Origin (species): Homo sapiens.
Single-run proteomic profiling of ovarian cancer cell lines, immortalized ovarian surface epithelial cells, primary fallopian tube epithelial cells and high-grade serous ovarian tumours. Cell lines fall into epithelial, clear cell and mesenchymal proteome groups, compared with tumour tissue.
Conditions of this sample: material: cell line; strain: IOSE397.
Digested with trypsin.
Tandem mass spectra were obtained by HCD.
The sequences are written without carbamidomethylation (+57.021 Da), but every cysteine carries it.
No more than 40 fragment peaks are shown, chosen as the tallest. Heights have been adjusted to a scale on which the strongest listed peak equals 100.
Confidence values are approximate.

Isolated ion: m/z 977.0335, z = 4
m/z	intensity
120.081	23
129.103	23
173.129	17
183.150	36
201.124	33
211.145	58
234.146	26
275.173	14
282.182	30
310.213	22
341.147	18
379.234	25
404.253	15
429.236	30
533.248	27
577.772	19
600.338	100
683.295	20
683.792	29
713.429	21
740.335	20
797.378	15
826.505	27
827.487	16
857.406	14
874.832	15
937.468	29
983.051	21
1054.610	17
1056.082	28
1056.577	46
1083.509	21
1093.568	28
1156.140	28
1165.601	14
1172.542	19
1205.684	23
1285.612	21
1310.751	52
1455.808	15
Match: VTVEPQDSGTSALPLVSLFFYVVTDGKEVLLPEVGAK
Reliability: 90%
PTMs: none; Formula: C180H286N40O56; Monoisotopic mass: 3904.0761 Da; Intensity explained: 70%; Cleavages seen: 14 of 36; Protein match: Mannosyl-oligosaccharide glucosidase (MOGS, Q13724); Location: 188-224
Peak annotations: 600.338 is y6 | 211.145 is LP internal | 1310.751 is y24^2 | 1056.577 is y19^2 13C | 183.150 is LP-28 internal | 201.124 is b2 | 429.236 is b4 | 282.182 is b3-18 | 1156.140 is y21^2 | 1056.082 is y19^2 | 826.505 is y8 | 120.081 is immonium F | 129.103 is y1-18 | 1205.684 is y22^2 | 310.213 is PLV internal | 1285.612 is b13 | 713.429 is y7 | 1083.509 is b11-18 | 1172.542 is b12 | 341.147 is PQD internal | 173.129 is a2 | 1054.610 is y10 | 827.487 is y16^2 | 1455.808 is y14 | 275.173 is y3